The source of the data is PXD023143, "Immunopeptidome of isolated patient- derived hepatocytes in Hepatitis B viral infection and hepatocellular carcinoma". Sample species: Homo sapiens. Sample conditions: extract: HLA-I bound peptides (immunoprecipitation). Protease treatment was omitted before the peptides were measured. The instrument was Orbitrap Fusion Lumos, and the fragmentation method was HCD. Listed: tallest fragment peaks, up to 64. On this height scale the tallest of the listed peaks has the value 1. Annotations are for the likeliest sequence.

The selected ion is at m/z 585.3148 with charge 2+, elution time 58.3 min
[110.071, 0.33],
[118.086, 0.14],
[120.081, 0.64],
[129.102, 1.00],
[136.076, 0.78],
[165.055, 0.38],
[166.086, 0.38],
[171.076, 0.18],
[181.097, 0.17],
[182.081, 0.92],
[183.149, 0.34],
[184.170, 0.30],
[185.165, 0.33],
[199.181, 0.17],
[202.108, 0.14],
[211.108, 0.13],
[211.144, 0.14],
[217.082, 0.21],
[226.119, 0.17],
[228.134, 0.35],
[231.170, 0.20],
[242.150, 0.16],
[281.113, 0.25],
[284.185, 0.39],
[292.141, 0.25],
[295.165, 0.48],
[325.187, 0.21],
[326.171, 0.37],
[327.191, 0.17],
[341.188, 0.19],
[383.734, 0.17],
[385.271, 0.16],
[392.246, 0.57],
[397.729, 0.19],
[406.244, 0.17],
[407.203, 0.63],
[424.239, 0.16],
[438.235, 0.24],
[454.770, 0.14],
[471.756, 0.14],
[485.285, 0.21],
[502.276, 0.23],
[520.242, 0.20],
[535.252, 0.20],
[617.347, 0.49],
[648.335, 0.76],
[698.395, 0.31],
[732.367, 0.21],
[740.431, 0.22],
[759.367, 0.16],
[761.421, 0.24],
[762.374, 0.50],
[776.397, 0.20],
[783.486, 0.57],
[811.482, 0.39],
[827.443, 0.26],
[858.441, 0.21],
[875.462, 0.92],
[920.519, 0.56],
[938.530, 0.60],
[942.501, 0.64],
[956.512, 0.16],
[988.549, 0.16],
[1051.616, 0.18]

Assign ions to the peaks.
y1 +Y 182.081
y2 +L 295.165
y7 942.501
b2 +VQ 228.134
b6 762.374
b7 +L 875.462
b7^2 438.235
b8 +L 988.549
b2-NH3 211.108
b7-NH3 858.441
int NYEL 520.242
int KNYE 535.252
immonium Y 136.076

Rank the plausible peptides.
#1 VQKNYELLY (confident, 98%)
Another precursor seems to contribute: KVPQVSTPTLV (2+, m/z 584.85): y1 118.086, y2 231.170, y6 617.347, b7 740.431, b9 938.530, b10 1051.616